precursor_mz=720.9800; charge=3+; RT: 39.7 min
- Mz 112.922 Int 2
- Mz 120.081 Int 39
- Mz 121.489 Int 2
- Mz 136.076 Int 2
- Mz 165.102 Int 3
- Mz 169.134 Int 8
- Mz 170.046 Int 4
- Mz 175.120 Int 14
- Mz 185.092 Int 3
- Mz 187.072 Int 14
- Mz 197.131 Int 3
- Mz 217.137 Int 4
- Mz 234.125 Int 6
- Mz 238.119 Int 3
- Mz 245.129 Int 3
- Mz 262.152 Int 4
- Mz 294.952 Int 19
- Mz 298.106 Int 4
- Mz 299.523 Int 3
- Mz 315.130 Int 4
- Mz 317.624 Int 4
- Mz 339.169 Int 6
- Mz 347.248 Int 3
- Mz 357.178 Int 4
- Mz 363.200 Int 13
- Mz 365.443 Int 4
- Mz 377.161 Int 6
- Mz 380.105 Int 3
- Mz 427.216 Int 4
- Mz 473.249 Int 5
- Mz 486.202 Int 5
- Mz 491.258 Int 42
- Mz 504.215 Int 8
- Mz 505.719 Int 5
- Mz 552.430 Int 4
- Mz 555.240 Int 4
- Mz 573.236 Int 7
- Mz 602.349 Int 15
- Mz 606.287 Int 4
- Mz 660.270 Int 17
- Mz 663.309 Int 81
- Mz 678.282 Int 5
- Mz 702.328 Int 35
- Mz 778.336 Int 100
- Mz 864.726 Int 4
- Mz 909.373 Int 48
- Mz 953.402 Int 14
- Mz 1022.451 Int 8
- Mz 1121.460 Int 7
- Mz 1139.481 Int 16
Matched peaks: 175.120 -> y1 +R, 262.152 -> y2 +S, 363.200 -> y3 +T, 491.258 -> y4 +Q, 606.287 -> y5 +D, 663.309 -> y6 +G, 778.336 -> y7 +D, 909.373 -> y8 +M, 1022.451 -> y9 +L, 185.092 -> b2 +PS, 357.178 -> b4 +AT, 504.215 -> b5 +M(+15.99), 678.282 -> b7 +SS, 953.402 -> b9 +FQ, 1139.481 -> b11 +GE, 245.129 -> y2-NH3, 473.249 -> y4-H2O, 238.119 -> b3-H2O, 339.169 -> b4-H2O, 486.202 -> b5-H2O, 573.236 -> b6-H2O, 660.270 -> b7-H2O, 1121.460 -> b11-H2O, 187.072 -> internal-GE, 315.130 -> internal-QGE, 120.081 -> immonium F
Peptide candidates:
1) PSATM(+15.99)SSFQGELMDGDQTSR (secure)
Elemental formula: C86H137N25O36S2
Calculated monoisotopic mass: 2159.9099 Da
Precursor mass error: +3.8 ppm
Explained intensity: 76%
Cleavages seen: 14 of 19
Protein match: E3 ubiquitin-protein ligase RNF34 (RNF34, Q969K3)
Residues: 186-205
Organism: Homo sapiens
Precursor neutral mass: 2159.918 Da

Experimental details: The sample is from Homo sapiens. Fragment ions were generated by HCD.